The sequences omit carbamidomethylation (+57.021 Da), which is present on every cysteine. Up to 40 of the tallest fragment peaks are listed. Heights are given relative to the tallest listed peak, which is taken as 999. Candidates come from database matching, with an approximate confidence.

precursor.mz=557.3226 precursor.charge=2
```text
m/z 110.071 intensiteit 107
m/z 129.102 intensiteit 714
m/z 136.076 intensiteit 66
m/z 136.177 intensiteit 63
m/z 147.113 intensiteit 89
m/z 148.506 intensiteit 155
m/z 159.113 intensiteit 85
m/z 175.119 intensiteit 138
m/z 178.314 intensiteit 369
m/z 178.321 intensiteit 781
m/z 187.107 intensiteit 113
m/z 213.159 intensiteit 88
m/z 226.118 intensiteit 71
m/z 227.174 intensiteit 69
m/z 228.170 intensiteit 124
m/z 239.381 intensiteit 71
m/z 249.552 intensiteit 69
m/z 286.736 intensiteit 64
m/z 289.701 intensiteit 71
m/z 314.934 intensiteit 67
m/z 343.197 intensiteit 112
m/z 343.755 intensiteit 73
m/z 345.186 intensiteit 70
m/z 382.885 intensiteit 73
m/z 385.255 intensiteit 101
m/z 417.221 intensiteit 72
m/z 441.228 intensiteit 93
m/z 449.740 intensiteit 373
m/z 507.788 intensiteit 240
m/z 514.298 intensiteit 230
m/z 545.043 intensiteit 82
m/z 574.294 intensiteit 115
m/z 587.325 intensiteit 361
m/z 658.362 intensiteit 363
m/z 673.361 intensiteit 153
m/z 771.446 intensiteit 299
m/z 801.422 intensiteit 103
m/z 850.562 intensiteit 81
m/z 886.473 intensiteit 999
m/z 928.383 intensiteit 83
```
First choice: VKDLAGLNQR
Estimated probability: 0.99
Modifications: none
Chemical formula: C47H84N16O15
Intensity explained: 36%
Bond coverage: 7 of 9
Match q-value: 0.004
Measured neutral mass: 1112.631 Da
Labelled peaks:
- y1, 175.119
- y3, 417.221
- y5, 587.325
- y6, 658.362
- y7, 771.446
- y8, 886.473
- y9 2+, 507.788
- b2, 228.170
- b3, 343.197

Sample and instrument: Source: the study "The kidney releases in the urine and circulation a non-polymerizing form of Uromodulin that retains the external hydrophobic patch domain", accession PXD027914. Protease: trypsin. The fragmentation method was HCD.